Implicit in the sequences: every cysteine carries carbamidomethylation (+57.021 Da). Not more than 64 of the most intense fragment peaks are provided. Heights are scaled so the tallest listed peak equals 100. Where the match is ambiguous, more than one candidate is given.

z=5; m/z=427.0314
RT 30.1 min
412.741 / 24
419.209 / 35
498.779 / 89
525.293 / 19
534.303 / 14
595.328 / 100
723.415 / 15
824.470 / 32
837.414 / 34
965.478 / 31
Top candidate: FSKPYVDQVATATKPHVDK
Estimated probability: 90%
Mods: none; Calculated monoisotopic mass: 2130.1110 Da; Cleavages seen: 7 of 18; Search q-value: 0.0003; Observed mass: 2130.121 Da; Order taken from the database: F1-D7, T11-A12, P15-K19
Ions assigned: 412.741: y7²⁺ | 419.209: b7²⁺ | 498.779: y9²⁺ | 525.293: y10-H2O²⁺ | 534.303: y10²⁺ | 595.328: y5 | 723.415: y6 | 824.470: y7 | 837.414: b7 | 965.478: b8

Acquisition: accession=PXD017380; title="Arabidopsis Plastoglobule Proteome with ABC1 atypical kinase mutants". The sample analysed here came from Arabidopsis thaliana. Conditions of this sample: strain: Col-0; time: 2.5 weeks growth; medium: soil, 16 hour photoperiod. Protease for the digest: trypsin. Acquisition was done on Q Exactive.